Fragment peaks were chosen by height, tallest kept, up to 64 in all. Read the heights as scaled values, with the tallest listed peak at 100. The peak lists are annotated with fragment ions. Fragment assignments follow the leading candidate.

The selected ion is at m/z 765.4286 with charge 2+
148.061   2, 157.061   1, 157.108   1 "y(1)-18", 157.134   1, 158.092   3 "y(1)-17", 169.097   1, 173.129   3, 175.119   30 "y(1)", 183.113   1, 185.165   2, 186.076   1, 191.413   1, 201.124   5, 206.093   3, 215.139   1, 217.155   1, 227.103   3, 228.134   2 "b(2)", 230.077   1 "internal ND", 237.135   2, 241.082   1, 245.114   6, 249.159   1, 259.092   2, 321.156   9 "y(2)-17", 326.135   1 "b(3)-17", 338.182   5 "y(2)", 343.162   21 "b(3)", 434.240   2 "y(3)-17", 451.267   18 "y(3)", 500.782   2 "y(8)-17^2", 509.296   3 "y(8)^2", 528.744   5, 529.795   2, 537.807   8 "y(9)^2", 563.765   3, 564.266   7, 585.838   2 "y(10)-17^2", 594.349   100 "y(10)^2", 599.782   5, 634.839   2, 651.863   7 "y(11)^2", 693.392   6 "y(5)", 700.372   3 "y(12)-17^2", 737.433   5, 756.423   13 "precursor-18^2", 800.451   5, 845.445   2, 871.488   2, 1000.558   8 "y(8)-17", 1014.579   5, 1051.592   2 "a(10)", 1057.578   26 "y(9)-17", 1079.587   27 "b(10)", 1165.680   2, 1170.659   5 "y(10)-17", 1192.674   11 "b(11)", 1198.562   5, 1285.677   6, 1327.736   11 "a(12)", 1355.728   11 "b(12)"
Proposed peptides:
* LNDLGPRALEIYR (high)
PTMs: none
Bond coverage: 8 of 12
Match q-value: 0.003
Organism: Mus musculus
Order not shown by the fragments: L1-N2, P6-A8, L9-E10

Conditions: Enzyme field: none; sample not digested. Data acquired on Q Exactive.